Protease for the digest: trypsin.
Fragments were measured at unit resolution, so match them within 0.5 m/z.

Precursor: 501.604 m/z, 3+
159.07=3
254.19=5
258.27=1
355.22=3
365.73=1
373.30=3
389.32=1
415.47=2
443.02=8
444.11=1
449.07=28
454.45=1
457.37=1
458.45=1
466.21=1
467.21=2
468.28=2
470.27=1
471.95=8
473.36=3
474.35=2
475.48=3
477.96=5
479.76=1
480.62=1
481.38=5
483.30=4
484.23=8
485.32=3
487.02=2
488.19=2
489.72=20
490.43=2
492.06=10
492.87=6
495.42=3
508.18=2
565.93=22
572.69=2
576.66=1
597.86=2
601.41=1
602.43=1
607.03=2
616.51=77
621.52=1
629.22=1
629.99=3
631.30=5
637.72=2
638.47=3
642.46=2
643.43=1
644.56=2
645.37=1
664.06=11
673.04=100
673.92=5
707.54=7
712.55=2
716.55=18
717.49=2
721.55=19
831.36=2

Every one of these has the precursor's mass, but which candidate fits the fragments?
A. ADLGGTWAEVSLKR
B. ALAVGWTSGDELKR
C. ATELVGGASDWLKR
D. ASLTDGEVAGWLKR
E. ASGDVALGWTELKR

Answer: D
The number of matched b and y ions is 3 for A, 4 for B, 7 for C, 13 for D and 4 for E.

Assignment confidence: almost certain
Explained peaks: 254.19 b3-H2O; 355.22 b4-H2O; 373.30 b4; 415.47 y7^2; 443.02 y12-H2O^3 or b10-NH3^2; 449.07 y12^3; 488.19 b5; 565.93 y10^2; 616.51 y11^2; 664.06 y12-H2O^2; 673.04 y12^2; 716.55 y13^2